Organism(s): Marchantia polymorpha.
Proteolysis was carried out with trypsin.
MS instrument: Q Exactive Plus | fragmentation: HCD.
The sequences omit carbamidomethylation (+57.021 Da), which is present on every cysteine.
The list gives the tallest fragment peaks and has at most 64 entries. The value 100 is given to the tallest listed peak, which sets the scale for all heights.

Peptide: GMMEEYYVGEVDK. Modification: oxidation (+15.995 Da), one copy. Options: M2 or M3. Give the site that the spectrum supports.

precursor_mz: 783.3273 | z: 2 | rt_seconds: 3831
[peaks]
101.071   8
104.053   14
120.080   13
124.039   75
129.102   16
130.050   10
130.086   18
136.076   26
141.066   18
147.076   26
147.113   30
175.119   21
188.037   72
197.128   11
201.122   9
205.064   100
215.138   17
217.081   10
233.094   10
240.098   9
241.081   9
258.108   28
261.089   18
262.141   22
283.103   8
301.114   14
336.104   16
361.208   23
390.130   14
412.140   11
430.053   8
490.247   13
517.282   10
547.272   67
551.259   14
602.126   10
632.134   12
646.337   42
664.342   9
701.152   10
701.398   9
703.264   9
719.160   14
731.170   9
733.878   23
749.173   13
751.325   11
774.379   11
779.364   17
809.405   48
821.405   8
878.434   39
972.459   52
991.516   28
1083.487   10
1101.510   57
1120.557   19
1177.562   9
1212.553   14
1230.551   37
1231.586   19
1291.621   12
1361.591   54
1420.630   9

For b2 at 205.064 and y11 at 1361.591, M2 gives a match and placement on M3 gives none. The peptide is GM[Oxidation]MEEYYVGEVDK; the site is M2.

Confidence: 99%
Annotated peaks:
y1: 147.113
y2: 262.141
y3: 361.208
y4: 490.247
y5: 547.272
y6: 646.337
y7: 809.405
y8: 972.459
y9: 1101.510
y9++: 551.259
y10: 1230.551
y11: 1361.591
b2: 205.064
b3: 336.104
y1-H2O: 129.102
y1-NH3: 130.086
b2-CH4SO: 141.066
precursor-CH4SO++: 751.325
ME-CO internal: 233.094
ME internal: 261.089
MEE internal: 390.130
immonium M: 104.053
immonium Y: 136.076